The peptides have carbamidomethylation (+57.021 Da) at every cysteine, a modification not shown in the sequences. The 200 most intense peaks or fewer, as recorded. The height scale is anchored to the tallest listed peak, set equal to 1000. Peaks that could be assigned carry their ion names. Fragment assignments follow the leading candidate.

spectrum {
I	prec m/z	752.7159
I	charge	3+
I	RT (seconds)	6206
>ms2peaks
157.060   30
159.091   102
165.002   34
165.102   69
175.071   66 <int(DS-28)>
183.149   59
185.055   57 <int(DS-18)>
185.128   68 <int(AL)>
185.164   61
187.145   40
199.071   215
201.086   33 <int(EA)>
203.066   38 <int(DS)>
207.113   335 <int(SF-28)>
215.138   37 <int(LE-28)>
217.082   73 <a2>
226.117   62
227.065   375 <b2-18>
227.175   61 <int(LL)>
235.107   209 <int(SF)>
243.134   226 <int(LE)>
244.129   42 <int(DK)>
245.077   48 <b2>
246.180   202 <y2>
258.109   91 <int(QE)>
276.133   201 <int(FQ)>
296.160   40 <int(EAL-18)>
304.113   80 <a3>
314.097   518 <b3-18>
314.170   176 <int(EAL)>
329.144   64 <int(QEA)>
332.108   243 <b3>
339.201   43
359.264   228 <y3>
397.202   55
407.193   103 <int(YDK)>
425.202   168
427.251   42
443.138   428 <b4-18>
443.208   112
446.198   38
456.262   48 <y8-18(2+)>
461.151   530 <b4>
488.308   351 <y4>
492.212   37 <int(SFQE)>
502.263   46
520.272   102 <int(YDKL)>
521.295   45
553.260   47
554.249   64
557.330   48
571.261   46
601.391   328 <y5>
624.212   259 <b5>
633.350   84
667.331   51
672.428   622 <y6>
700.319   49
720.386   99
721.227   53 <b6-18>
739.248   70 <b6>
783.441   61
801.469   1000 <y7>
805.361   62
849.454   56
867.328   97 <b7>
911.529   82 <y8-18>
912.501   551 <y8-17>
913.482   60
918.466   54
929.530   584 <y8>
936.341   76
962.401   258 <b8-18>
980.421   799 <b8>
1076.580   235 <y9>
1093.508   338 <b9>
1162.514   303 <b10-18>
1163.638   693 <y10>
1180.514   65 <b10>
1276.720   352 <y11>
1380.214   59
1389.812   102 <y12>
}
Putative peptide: [Acetyl]-SDSEYDKLLSFQEALELVK (secure, 99%)
PTMs: acetylation on the N-terminus
Chemical formula: C101H158N22O36
Monoisotopic mass: 2255.1209 Da
Error: +2.2 ppm
Share of listed intensity explained: 85%
Backbone bonds with an ion: 16 of 18
From protein: Acyl-CoA thioesterase-like N-terminal HotDog domain-containing protein (SMACR_02047, A0A8S8ZXJ7)
Protein positions: 2-20
Species: Sordaria macrospora
Order not fixed by the main ion series: S1-D2, V18-K19

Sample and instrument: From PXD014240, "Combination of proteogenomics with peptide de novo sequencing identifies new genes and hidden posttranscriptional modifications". Origin (species): Sordaria macrospora. Sample conditions: strain: R19027 (wild type); genotype: wild type; genome: PRJNA391581; material: mycelium; time: 7 days; medium: BMM liquid medium; method: trypsin digestion, pH 8. Enzyme used for proteolysis: trypsin.